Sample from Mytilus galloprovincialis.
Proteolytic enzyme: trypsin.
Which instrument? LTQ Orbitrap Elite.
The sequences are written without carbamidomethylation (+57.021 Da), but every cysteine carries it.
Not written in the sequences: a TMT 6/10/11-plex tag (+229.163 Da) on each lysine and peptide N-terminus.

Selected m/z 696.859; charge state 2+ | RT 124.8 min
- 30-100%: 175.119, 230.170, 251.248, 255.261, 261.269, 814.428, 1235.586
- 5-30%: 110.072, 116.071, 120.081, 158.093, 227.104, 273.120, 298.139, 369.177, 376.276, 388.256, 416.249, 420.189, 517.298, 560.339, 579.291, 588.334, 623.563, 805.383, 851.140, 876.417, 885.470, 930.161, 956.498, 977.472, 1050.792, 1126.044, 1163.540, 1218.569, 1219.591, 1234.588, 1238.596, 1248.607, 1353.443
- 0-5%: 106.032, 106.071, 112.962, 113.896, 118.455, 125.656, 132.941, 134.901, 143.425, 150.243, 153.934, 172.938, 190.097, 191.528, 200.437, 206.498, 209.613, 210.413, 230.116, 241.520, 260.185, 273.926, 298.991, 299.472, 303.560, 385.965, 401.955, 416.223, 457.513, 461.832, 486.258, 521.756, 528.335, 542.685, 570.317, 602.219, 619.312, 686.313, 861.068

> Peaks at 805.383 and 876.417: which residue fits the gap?
The peaks are 71.034 apart, matching alanine (A) with residue mass 71.037.

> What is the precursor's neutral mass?
A neutral mass of 1391.703 Da follows from (m/z − 1.00728) × 2.

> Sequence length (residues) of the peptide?
The peptide has 10 residues.

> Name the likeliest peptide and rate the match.
* WTAPEAAFDR | 99%

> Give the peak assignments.
m/z 175.12: y1
m/z 579.29: y5
m/z 805.38: y7
m/z 876.42: y8
m/z 977.47: y9
m/z 416.25: b1
m/z 517.30: b2
m/z 588.33: b3
m/z 814.43: b5
m/z 885.47: b6
m/z 956.50: b7
m/z 158.09: y1-17
m/z 273.12: y2-17
m/z 420.19: y3-17
m/z 570.32: b3-18
m/z 388.26: a1
m/z 560.34: a3
m/z 298.14: APE internal
m/z 369.18: APEA internal
m/z 120.08: imm F
m/z 230.17: cleaved tag

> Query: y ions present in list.
y1, y5, y7, y8 and y9.

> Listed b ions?
b1, b2, b3, b5, b6 and b7.